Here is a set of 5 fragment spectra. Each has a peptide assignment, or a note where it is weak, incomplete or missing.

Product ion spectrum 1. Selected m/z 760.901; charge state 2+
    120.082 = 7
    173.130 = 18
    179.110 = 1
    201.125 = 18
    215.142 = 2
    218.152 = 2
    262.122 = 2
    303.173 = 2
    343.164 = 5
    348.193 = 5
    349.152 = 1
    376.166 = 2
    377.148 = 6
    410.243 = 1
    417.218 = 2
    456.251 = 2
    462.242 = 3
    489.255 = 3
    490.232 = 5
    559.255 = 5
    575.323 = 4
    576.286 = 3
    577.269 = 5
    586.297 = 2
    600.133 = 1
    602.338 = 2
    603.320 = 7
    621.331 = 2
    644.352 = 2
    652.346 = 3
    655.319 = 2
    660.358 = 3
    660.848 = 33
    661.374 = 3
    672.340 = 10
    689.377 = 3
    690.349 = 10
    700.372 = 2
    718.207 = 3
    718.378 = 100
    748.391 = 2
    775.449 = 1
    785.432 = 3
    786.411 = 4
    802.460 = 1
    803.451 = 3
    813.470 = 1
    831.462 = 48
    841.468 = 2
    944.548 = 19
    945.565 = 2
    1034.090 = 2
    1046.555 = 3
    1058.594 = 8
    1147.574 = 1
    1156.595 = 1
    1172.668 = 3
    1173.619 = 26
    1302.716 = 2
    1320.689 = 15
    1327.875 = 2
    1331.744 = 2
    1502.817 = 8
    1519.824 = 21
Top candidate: SIFN[Deamidated]NIIPSSTGAAK
ID confidence: 0.80
Next best: SIFNN[Deamidated]IIPSSTGAAK - 0.20
The fragments leave the site open.
Peak assignments (top candidate): y8 718.378; y9 831.462; y13++ 660.848; y12 1173.619; y10 944.548; b2 201.125; a2 173.130; y13 1320.689; b6 690.349; b6-H2O 672.340; y11 1058.594; F immonium 120.082; y7-H2O 603.320; int. FN[Deamidated]N 377.148; b5-H2O 559.255; b5 577.269; int. N[Deamidated]NI 343.164; b3 348.193; int. IFN[Deamidated]N 490.232; b7-NH3 786.411; b7-H2O 785.432; y7 621.331; int. N[Deamidated]NII 456.251; y8-H2O 700.372; y10 isotope 945.565; y2 218.152; y12-NH3 1156.595

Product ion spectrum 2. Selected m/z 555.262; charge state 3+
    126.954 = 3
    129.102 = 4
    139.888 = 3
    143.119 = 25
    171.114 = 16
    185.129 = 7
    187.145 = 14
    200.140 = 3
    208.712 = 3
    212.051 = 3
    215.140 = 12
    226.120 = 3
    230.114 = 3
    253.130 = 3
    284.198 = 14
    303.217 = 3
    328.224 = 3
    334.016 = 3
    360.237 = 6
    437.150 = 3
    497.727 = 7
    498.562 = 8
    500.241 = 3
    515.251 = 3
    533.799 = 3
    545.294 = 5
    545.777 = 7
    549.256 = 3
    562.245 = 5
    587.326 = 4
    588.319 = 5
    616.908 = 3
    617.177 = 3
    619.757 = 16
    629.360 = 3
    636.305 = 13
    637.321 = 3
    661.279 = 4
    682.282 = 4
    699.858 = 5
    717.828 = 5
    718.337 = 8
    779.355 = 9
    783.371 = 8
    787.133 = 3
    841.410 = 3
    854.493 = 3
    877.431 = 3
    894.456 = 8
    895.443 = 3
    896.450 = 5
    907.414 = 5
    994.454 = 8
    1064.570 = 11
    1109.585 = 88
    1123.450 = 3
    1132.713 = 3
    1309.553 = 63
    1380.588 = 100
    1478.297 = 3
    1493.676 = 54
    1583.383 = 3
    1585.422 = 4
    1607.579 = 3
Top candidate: GLLAADESQGSC[Carbamidomethyl]DK[Carbamidomethyl]R
ID confidence: 0.55
Next best: GLLAADESQGSC[Carbamidomethyl]D[Carbamidomethyl]KR - 0.15
The fragments leave the site open.
Peak assignments (top candidate): y12 1380.588; y11 1309.553; y13 1493.676; a2 143.119; y10++ 619.757; b2 171.114; b3 284.198; y6 779.355; y13+++ 498.562; y8 994.454; y8++ 497.727; int. LA 185.129; y2 360.237; y9++ 562.245; y7 907.414; y12-NH3++ 682.282; precursor-H2O+++ 549.256

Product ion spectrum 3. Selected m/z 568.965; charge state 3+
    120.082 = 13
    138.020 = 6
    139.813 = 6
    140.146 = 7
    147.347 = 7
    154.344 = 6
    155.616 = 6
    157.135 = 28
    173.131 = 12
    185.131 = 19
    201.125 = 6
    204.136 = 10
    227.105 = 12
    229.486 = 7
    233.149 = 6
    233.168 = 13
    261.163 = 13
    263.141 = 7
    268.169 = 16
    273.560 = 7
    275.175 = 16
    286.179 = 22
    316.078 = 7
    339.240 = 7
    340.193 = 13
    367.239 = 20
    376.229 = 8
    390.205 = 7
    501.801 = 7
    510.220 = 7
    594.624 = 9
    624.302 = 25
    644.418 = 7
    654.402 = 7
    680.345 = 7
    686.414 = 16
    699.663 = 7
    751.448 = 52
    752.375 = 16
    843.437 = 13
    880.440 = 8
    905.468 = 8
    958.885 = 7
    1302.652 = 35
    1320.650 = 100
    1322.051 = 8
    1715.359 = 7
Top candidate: not identified

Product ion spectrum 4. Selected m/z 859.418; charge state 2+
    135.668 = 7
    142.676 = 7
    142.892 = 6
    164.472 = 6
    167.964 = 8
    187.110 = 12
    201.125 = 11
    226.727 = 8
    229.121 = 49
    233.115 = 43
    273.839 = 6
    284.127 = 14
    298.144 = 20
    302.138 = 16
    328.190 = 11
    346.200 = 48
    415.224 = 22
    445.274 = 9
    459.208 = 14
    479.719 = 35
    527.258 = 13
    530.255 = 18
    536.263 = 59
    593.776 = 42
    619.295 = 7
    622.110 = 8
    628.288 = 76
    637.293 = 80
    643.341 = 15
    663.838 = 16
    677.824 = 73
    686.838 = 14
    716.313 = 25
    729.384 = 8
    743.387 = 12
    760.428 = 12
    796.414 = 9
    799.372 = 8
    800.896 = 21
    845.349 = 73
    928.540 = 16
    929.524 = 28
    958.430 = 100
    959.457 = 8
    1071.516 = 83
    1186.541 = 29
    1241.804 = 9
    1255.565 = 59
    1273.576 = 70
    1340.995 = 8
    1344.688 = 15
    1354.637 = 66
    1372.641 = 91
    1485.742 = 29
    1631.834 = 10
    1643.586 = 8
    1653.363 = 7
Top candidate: GHYTEGAELIDSVLDV
ID confidence: 0.99
Next best: none
Peak assignments: b9 958.430; b13 1372.641; b10 1071.516; b12++ 637.293; b12-H2O++ 628.288; b13-H2O++ 677.824; b8 845.349; b12 1273.576; b13-H2O 1354.637; b12-H2O 1255.565; b10++ 536.263; int. ID 229.121; y3 346.200; y2 233.115; b11++ 593.776; b9++ 479.719; b14 1485.742; b11 1186.541; b7 716.313; int. IDSV 415.224; b15++ 800.896; int. DSV 302.138; int. DSV-H2O 284.127; b4 459.208; b13++ 686.838; b10-H2O++ 527.258; int. SV 187.110; y7 760.428; b14++ 743.387; y3-H2O 328.190; int. ID-CO 201.125; y4 445.274

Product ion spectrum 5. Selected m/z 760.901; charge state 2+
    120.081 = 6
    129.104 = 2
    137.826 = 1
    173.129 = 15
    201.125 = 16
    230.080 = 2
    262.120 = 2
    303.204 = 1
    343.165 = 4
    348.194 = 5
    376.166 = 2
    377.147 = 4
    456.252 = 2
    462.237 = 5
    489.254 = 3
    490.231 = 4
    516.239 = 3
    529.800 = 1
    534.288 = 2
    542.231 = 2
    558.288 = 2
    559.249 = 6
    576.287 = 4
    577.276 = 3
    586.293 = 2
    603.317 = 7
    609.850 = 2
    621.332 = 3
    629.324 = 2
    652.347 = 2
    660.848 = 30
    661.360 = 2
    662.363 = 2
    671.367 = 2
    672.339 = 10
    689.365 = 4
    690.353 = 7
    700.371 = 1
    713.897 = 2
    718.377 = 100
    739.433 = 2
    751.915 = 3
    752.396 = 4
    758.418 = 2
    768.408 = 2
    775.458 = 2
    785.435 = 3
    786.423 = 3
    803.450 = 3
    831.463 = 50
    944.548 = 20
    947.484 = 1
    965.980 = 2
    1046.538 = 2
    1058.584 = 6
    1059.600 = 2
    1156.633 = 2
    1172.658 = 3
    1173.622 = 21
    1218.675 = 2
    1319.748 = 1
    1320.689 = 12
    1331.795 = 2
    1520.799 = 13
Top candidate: SIFNN[Deamidated]IIPSSTGAAK
ID confidence: 0.60
Next best: SIFN[Deamidated]NIIPSSTGAAK - 0.35
The fragments leave the site open.
Peak assignments (top candidate): y8 718.377; y9 831.463; y13++ 660.848; y12 1173.622; y10 944.548; b2 201.125; a2 173.129; precursor 1520.799; y13 1320.689; b6-H2O 672.339; y7-H2O 603.317; b6 690.353; b5-H2O 559.249; F immonium 120.081; b4 462.237; b3 348.194; int. IFNN[Deamidated] 490.231; int. FNN[Deamidated] 377.147; precursor-NH3++ 752.396; int. NN[Deamidated]I 343.165; b7-H2O 785.435; y7 621.332; a6 662.363; int. NN[Deamidated]II 456.252; y13++ isotope 661.360; int. NN[Deamidated] 230.080; int. FN 262.120; y6 534.288; y1-H2O 129.104; y8-H2O 700.371

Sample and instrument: Sample from Diplonema papillatum. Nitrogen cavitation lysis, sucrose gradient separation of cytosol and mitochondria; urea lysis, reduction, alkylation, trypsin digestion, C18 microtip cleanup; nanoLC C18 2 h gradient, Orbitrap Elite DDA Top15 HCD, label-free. The digest was prepared with trypsin. The data come from LTQ Orbitrap Elite. Fragment peaks have been charge-reduced to 1+ wherever their charge could be determined.